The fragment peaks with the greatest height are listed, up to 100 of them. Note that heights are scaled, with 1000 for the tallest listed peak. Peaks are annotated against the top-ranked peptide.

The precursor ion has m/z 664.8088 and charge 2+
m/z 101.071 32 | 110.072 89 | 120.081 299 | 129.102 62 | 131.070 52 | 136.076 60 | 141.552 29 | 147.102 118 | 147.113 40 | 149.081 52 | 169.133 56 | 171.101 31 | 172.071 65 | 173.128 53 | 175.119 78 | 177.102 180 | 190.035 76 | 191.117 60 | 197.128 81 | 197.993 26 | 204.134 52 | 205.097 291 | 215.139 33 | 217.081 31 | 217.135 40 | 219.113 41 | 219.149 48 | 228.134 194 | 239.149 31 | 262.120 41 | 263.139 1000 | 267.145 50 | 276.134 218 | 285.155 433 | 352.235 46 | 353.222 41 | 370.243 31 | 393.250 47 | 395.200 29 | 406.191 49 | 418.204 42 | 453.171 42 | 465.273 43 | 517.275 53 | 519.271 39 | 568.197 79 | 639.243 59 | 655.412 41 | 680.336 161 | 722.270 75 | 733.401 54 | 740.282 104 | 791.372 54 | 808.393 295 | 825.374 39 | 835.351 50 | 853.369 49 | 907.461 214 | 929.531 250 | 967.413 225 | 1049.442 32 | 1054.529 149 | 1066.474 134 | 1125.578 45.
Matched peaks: 263.139 y2, 120.081 F immonium, 967.413 b9, 1066.474 b10, 740.282 b7, 110.072 H immonium, 568.197 b5, 722.270 b7-H2O, 639.243 b6, 835.351 b8-H2O, 853.369 b8, 453.171 b4, 825.374 a8, 1049.442 b10-NH3, 217.081 a2
Candidates, best first:
1. DEAHDATLNVPF: almost certain
Modifications: none | Molecular formula: C58H85N15O21 | Calculated mass: 1327.6044 Da | Precursor mass error: -1.1 ppm | Backbone bonds with an ion: 7 of 11 | Specificity: one end was not made by the enzyme | Order not fixed by the main ion series: D1-H4, P11-F12

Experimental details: The enzyme used for digestion was trypsin. Acquired on Q Exactive HF with HCD.